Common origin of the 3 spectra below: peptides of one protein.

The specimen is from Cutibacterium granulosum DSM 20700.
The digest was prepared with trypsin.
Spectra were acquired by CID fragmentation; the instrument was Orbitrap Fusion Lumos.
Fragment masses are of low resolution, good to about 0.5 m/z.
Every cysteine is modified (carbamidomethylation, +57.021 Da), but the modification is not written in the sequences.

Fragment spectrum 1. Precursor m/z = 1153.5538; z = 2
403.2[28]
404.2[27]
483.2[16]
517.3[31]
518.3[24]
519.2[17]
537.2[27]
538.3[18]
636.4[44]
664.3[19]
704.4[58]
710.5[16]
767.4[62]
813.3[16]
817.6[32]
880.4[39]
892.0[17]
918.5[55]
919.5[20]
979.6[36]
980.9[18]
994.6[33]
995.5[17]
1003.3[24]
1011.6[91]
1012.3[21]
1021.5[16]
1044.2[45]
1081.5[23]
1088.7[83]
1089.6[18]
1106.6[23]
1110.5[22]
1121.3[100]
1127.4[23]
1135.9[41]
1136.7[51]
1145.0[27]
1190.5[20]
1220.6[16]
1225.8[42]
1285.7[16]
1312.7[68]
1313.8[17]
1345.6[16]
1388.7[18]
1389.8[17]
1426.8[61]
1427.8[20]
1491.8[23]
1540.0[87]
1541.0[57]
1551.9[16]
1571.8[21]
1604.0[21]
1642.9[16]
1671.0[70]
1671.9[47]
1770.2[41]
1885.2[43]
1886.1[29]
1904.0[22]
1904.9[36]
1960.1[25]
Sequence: FHHDVMLNSHGLTLWDLDR
Confidence: probable, 90%
Other possibilities: none
Fragment ions: 403.2: y_3, 537.2: b_4, 636.4: b_5, 704.4: y_5, 767.4: b_6, 817.6: y_6, 880.4: b_7, 918.5: y_7, 919.5: y_7 isotope, 994.6: b_8, 995.5: b_8 isotope, 1011.6: y_17^2, 1081.5: b_9, 1088.7: y_9, 1089.6: y_9 isotope, 1225.8: y_10, 1312.7: y_11, 1313.8: y_11 isotope, 1388.7: b_12, 1389.8: b_12 isotope, 1426.8: y_12, 1427.8: y_12 isotope, 1540.0: y_13, 1541.0: y_13 isotope, 1671.0: y_14, 1671.9: y_14 isotope, 1770.2: y_15, 1885.2: y_16, 1904.0: b_16

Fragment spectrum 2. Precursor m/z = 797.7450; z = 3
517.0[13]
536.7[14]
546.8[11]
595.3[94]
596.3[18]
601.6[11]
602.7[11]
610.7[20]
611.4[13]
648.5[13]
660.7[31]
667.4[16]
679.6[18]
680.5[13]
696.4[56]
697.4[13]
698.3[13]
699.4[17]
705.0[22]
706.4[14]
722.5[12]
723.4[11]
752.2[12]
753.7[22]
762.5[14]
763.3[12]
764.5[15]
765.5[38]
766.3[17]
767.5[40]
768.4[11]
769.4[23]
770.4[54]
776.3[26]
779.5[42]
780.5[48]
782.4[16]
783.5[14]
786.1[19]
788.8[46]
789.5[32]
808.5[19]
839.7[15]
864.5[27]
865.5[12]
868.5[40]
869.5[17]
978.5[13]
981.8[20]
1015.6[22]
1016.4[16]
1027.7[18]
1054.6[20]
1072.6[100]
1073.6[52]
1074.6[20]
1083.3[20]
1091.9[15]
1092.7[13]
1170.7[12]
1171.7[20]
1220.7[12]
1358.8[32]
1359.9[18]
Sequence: TGGTIHVVVNNQVGFTATPHEGR
Confidence: secure, 99%
Other possibilities: none
Fragment ions: 546.8: b_11^2, 595.3: y_5, 596.3: y_5 isotope, 660.7: b_13^2, 696.4: y_6, 697.4: y_6 isotope, 762.5: b_15^2, 764.5: y_14^2, 765.5: b_8, 766.3: b_8 isotope, 767.5: y_7, 768.4: y_7 isotope, 864.5: b_9, 865.5: b_9 isotope, 868.5: y_8, 869.5: y_8 isotope, 978.5: b_10, 981.8: y_18^2, 1015.6: y_9, 1016.4: y_9 isotope, 1054.6: y_10-18, 1072.6: y_10, 1073.6: y_10 isotope, 1171.7: y_11, 1220.7: b_12, 1358.8: b_14-18, 1359.9: b_14-18 isotope

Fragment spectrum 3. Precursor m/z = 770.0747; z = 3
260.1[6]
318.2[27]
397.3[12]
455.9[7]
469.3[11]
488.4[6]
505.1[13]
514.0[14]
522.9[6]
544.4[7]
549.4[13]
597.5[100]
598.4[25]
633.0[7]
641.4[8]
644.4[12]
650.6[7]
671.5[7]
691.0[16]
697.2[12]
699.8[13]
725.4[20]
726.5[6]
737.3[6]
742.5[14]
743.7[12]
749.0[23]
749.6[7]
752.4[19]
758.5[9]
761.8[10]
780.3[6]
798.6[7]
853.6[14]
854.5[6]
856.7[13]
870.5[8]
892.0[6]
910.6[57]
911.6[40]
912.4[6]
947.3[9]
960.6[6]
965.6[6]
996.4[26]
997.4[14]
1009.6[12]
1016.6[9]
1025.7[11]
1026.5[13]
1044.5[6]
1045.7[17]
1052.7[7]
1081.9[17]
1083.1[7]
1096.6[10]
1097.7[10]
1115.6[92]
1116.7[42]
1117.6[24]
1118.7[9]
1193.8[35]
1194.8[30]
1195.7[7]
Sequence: M[Oxidation]AVVARPESSAPSVGQQSIHLK
Confidence: secure, 99%
Other possibilities: none
Fragment ions: 260.1: y_2, 318.2: b_3, 397.3: y_3, 455.9: y_8^2, 488.4: b_5, 522.9: b_10^2, 597.5: y_11^2 or y_5, 633.0: y_12^2, 641.4: b_13-18^2, 644.4: b_6, 650.6: b_13^2, 691.0: b_14-18^2, 699.8: b_14^2, 725.4: y_6, 726.5: y_6 isotope, 853.6: y_7, 854.5: y_7 isotope, 856.7: b_17^2, 870.5: b_8, 910.6: y_8, 911.6: y_8 isotope, 996.4: y_19^2, 1009.6: y_9, 1026.5: b_10-18, 1044.5: b_10, 1045.7: y_20^2, 1081.9: b_21^2, 1096.6: y_10, 1115.6: b_11, 1116.7: b_11 isotope, 1193.8: y_11, 1194.8: y_11 isotope

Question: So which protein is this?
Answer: Alpha-ketoglutarate decarboxylase (kgd, U1F1W3).

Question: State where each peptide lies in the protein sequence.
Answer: FHHDVMLNSHGLTLWDLDR (438-456), TGGTIHVVVNNQVGFTATPHEGR (703-725), MAVVARPESSAPSVGQQSIHLK (1226-1247).

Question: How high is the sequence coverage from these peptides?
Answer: Out of 1260 residues, 64; that is 5%.